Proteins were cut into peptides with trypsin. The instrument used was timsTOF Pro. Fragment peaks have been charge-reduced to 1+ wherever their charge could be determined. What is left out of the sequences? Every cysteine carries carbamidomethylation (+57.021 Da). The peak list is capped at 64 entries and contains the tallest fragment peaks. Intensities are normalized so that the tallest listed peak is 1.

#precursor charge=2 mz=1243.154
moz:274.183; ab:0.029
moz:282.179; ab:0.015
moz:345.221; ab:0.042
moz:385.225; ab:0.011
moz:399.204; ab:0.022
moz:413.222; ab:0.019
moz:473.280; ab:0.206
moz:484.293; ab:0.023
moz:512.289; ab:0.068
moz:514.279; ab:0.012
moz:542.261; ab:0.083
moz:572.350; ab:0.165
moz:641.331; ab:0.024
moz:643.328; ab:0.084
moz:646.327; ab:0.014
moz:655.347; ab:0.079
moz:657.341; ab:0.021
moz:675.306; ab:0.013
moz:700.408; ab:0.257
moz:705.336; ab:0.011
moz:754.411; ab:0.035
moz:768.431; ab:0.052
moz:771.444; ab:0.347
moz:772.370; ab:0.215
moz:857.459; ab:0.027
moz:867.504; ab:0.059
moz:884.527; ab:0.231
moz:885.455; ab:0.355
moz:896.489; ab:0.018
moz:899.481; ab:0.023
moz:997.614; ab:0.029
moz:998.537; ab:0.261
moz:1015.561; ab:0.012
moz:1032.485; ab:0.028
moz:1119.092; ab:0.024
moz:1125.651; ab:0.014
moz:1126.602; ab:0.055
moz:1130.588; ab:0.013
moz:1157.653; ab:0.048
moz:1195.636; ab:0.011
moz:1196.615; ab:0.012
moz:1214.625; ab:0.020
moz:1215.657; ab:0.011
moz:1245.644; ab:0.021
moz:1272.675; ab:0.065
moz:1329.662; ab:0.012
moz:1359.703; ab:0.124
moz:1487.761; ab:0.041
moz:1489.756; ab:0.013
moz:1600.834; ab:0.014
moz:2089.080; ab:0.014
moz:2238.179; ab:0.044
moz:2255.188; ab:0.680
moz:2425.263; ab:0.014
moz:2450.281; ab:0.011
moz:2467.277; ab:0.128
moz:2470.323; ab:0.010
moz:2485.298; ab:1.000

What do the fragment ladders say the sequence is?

For the precursor at m/z 1243.154 in charge state 2+, the neutral mass is 2484.293 Da.

y series, C-terminal end first, starting from the mass of water plus a proton (19.018):
y2 274.183: +255.165 = a mass that would fit R + V
y3 345.221: +71.038 = A
y4 473.280: +128.059 = Q
y5 572.350: +99.070 = V
y6 700.408: +128.058 = Q
y7 771.444: +71.036 = A
y8 884.527: +113.083 = L/I
y9 997.614: +113.087 = L/I
y10 1157.653: +160.039 = C(+57.02)
y11 1272.675: +115.022 = D
y12 1359.703: +87.028 = S
y13 1487.761: +128.058 = Q
y14 1600.834: +113.073 = L/I
y ion 2255.188: +654.354 = an unassigned stretch
End of the y ladder to MH+: 230.11 = a mass that would fit M + V

b series, reading in from the N-terminus, initial value a proton (1.007):
b ion 399.204: +398.197 = an unassigned stretch
b ion 512.289: +113.085 = L/I
b ion 643.328: +131.039 = M
b ion 772.370: +129.042 = E
b ion 885.455: +113.085 = L/I
b ion 998.537: +113.082 = L/I
b ion 1126.602: +128.065 = Q

Between the cleavages of b 399.204 and y 2255.188, by the precursor mass: 168.08 = a mass that would fit A + P

These steps get as far as [230.11][168.08]LMELLQSDCLLAQVQA[255.165], leaving the gaps open. Each L may be isoleucine.

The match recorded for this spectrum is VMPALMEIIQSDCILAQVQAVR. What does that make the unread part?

Gap 230.11 -> VM (230.109)
Gap 168.08 -> PA (168.090)
Gap 255.165 -> VR (255.170)
Total: 2484.290 Da calculated, 2484.293 Da from the precursor.

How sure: 0.99
Annotation: 274.18 -> y2; 282.18 -> int(PAL); 345.22 -> y3; 399.20 -> b4; 413.22 -> int(MPAL); 473.28 -> y4; 484.29 -> a5; 512.29 -> b5; 542.26 -> int(PALME); 572.35 -> y5; 643.33 -> b6; 655.35 -> int(PALMEI); 700.41 -> y6; 754.41 -> y7-NH3; 771.44 -> y7; 772.37 -> b7; 857.46 -> y15²⁺; 867.50 -> y8-NH3; 884.53 -> y8; 885.46 -> b8; 997.61 -> y9; 998.54 -> b9; 1119.09 -> y20-H2O²⁺; 1126.60 -> b10; 1157.65 -> y10; 1196.62 -> b11-NH3; 1272.68 -> y11; 1359.70 -> y12; 1487.76 -> y13; 1600.83 -> y14; 2238.18 -> y20-NH3; 2255.19 -> y20; 2485.30 -> precursor